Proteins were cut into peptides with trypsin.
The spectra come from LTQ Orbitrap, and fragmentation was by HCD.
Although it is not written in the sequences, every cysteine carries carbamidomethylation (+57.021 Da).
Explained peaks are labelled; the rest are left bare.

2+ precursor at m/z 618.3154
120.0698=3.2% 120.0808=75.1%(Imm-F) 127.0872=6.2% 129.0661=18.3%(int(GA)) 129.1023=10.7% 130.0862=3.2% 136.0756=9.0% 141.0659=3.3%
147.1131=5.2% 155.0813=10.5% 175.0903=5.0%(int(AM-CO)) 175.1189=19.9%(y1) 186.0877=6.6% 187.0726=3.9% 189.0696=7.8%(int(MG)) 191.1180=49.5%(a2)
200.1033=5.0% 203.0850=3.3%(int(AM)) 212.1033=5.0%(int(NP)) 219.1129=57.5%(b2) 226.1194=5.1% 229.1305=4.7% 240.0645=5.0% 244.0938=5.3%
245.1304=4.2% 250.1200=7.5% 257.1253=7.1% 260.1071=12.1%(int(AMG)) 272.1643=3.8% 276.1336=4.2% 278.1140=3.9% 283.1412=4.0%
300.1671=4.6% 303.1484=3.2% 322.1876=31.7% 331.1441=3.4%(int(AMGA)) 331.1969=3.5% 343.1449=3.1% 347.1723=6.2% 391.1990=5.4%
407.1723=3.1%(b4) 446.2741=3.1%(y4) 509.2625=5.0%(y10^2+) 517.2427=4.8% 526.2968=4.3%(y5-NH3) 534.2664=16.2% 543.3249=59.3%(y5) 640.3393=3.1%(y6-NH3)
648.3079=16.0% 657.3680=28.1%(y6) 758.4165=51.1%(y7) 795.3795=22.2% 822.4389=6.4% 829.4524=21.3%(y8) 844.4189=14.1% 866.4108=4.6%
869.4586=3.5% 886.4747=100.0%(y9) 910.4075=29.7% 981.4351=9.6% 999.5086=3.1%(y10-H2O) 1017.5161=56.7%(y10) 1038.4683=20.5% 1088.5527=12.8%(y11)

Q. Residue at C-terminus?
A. R, that is, arginine.

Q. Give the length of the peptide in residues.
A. 12 amino acid residues.

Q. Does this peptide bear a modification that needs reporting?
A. No, none.

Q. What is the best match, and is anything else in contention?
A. FAMGATNPSALR
Probability: 0.99

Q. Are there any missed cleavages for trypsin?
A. Missed sites: 0.

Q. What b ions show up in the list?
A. b2 and b4.

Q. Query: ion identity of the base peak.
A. m/z: 886.4747 | Ion: y9 | Description: the last 9 residues (GATNPSALR), charge 1+